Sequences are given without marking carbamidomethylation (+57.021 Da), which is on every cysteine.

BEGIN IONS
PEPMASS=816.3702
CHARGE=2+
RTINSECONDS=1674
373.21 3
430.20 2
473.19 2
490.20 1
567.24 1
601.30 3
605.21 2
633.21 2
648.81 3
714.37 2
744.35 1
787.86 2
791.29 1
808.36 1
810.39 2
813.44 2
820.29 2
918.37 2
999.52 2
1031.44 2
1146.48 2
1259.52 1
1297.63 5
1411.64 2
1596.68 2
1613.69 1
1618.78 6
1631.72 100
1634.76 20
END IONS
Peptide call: GYDHCWVLNNPEK 99%
Modified residues: only the fixed ones
Chemical formula: C72H102N20O22S
Calculated mass: 1630.7198 Da
Matched intensity: 73%
Neutral mass: 1630.726 Da
Residues the ladder does not order: P11-K13
Identified fragments:
* 373.21 = y3
* 601.30 = y5
* 714.37 = y6
* 813.44 = y7
* 999.52 = y8
* 648.81 = y10 2+
* 1411.64 = y11
* 787.86 = y12 2+
* 473.19 = b4
* 633.21 = b5
* 918.37 = b7
* 1031.44 = b8
* 1259.52 = b10
* 605.21 = a5
* 1631.72 = parent

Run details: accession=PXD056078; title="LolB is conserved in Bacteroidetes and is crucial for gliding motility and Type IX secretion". organism=Flavobacterium johnsoniae. Enzyme: trypsin. Instrument: timsTOF Pro.